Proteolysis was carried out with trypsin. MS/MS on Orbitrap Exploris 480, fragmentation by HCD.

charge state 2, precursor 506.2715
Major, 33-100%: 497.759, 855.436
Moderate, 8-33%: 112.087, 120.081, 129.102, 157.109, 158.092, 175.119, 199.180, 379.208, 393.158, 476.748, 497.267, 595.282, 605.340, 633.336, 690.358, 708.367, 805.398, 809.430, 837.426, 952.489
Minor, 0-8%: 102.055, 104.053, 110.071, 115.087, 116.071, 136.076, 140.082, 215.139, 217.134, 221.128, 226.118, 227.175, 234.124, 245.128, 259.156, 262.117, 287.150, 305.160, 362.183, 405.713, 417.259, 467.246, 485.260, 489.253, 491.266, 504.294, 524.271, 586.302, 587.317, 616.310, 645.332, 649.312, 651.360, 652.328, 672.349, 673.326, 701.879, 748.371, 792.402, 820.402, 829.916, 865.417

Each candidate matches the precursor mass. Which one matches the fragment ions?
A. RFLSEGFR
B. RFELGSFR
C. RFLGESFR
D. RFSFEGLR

Pick A, RFLSEGFR.

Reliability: 0.99
Peak labels: precursor-NH3(2+) 497.759 | y(7) 855.436 | y(1) 175.119 | b(6) 690.358 | F immonium 120.081 | b(5) 633.336 | y(3) 379.208 | y(6) 708.367 | b(7) 837.426 | a(7) 809.430 | y(1)-NH3 158.092 | precursor-H2O(2+) 497.267 | R-NH3 immonium 112.087 | a(5) 605.340 | y(5) 595.282 | y(1)-H2O 157.109 | b(5)-NH3 616.310 | y(2)-NH3 305.160 | b(6)-NH3 673.326 | y(3)-NH3 362.183 | b(4) 504.294 | b(7)-NH3 820.402 | b(2)-NH3 287.150 | E immonium 102.055 | b(3) 417.259 | b(6)-H2O 672.349